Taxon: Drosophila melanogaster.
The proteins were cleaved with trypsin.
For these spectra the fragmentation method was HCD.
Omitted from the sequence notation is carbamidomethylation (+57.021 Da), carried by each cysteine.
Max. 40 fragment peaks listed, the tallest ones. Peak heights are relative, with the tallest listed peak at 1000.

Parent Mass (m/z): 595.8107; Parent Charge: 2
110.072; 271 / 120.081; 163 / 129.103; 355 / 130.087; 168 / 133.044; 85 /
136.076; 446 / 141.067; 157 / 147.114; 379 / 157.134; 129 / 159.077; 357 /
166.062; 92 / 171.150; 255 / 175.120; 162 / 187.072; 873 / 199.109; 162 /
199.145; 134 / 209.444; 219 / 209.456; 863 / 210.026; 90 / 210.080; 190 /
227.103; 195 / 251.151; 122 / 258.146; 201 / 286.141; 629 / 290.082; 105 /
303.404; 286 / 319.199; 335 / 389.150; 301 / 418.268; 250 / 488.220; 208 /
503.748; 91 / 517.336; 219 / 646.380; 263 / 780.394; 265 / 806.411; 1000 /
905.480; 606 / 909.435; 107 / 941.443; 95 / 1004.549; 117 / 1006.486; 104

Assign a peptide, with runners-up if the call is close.
GEVVCEVVTAK
How sure: 99%

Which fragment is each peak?
147.114: y1, 319.199: y3, 418.268: y4, 517.336: y5, 646.380: y6, 806.411: y7, 905.480: y8, 1004.549: y9, 187.072: b2, 286.141: b3, 129.103: y1-H2O, 130.087: y1-NH3, 159.077: a2, 258.146: a3, 171.150: int. VV-CO, 199.145: int. VV, 290.082: int. CE, 389.150: int. VCE, 488.220: int. EVVC, 133.044: immonium C(cam)

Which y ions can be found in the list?
y1, y3, y4, y5, y6, y7, y8 and y9.

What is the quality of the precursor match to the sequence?
The theoretical value, m/z 595.8079, yields a relative error of +4.7 ppm.

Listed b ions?
b2 and b3.